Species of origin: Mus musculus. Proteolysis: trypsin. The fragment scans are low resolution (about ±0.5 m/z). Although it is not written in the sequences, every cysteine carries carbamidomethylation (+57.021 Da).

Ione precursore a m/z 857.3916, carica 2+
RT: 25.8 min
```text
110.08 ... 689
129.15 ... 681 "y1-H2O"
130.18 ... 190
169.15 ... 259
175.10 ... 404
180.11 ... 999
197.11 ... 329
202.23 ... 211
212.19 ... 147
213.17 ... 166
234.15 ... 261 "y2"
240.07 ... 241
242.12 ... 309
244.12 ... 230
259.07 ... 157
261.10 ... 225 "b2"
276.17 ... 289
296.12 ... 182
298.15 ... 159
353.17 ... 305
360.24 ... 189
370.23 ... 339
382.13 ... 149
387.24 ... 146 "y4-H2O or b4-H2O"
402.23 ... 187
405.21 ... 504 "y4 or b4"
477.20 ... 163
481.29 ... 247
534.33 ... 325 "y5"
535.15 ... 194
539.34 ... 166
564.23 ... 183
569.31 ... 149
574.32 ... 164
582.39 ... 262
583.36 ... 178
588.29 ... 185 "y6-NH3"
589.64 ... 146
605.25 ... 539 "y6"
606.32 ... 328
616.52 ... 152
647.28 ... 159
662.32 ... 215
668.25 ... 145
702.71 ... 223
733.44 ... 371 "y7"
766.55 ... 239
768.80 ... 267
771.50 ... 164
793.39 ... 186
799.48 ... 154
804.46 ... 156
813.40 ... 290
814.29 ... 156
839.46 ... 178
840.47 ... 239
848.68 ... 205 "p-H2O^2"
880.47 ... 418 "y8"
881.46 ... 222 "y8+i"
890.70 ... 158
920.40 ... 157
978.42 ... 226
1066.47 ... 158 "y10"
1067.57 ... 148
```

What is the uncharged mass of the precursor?
Mass (neutral) 1712.769 Da, computed as (m/z − 1.00728) × 2.

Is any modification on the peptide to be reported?
Yes, namely oxidation on M2.

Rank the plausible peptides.
LM[+15.9949]GSNEGEFKAEGNSK
Posterior probability: 99%

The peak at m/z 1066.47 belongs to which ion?
m/z 1066.47 = y10; the last 10 residues (GEFKAEGNSK), charge 1+.

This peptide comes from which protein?
Collagen alpha-1(III) chain (Col3a1, P08121), residues 1390 to 1405.

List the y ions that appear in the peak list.
y2, y5, y6, y7, y8 and y10.